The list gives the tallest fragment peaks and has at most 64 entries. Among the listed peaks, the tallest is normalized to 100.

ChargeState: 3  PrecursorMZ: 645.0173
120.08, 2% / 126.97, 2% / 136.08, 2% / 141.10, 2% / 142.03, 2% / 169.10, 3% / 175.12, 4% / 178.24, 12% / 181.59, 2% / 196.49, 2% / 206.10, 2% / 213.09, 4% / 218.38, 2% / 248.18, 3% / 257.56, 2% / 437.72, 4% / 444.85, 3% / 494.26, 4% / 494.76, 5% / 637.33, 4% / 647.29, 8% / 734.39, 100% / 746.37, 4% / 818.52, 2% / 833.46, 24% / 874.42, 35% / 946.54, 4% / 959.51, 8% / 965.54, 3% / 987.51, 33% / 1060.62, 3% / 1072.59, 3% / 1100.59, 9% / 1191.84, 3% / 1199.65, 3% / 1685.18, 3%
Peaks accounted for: y1 +R 175.12 | y5 637.33 | y6 +P 734.39 | y7 +V 833.46 | y8 +I 946.54 | b5 647.29 | b6 +V 746.37 | b7 +Q 874.42 | b7^2 437.72 | b8 +L 987.51 | b8^2 494.26 | b9 +I 1100.59 | b10 +V 1199.65 | int. PA-CO 141.10 | int. PA 169.10 | int. PD 213.09 | immonium F 120.08 | immonium Y 136.08
Proposed sequence: MRPDFVQLIVPAVYER
Match confidence: 0.99
PTMs: none
Monoisotopic mass: 1932.0291 Da
Intensity explained: 80%
Backbone bonds with an ion: 8 of 15
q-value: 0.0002
Protein match: NFX1-type zinc finger-containing protein 1-like (LOC113498526, A0A7E5W248)
Protein's organism: Trichoplusia ni
Residues the ladder does not order: M1-F5, A12-E15

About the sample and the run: Species in the dataset: Spodoptera frugiperda and Trichoplusia ni. Recorded for this sample: strain: High Five; material: cells; extract: tryptic peptides, high pH reversed-phase prefractionated; method: MaxQuant Andromeda peak list, HCD FTMS. Protease used: trypsin. Fragment peaks have been charge-reduced to 1+ wherever their charge could be determined.